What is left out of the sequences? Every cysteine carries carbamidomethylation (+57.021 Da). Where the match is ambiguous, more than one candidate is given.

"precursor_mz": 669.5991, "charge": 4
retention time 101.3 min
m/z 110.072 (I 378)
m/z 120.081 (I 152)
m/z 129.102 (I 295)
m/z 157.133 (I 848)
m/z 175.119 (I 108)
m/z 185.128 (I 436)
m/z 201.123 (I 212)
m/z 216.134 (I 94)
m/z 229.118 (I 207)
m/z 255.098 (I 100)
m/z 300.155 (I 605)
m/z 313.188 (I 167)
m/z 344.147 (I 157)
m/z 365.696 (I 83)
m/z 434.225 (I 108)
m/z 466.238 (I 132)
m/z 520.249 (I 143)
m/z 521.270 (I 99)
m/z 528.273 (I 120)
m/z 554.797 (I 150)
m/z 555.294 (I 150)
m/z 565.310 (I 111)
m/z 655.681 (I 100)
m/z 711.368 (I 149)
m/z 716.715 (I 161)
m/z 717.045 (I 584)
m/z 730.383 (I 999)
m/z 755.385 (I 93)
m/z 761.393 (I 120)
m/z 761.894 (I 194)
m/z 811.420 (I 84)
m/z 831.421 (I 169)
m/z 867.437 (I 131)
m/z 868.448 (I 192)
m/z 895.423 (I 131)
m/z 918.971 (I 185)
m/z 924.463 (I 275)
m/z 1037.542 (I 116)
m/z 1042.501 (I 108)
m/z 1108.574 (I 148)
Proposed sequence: ALDLDPSKTNVS(+27.99)GGAIALGHPLGGSGSR (very weak)
Assigned peaks: 175.119 (y_1), 520.249 (y_6), 730.383 (y_8), 365.696 (y_8++), 867.437 (y_9), 434.225 (y_9++), 924.463 (y_10), 1037.542 (y_11), 1108.574 (y_12), 554.797 (y_12++), 761.393 (y_17++), 716.715 (y_23+++), 185.128 (b_2), 300.155 (b_3), 157.133 (a_2), 201.123 (internal LD-CO), 216.134 (internal SK), 229.118 (internal LD), 313.188 (internal PSK), 344.147 (internal DLD), 528.273 (internal PSKTN), 110.072 (immonium H), 555.294 (y_12++ M+1), 761.894 (y_17++ M+1)

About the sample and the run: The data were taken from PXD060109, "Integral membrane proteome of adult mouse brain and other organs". The analysed material came from Mus musculus. Sample details: genotype: wild type; material: heart; extract: integral membrane fraction (carbonate-extracted); time: adult. The digest was prepared with trypsin.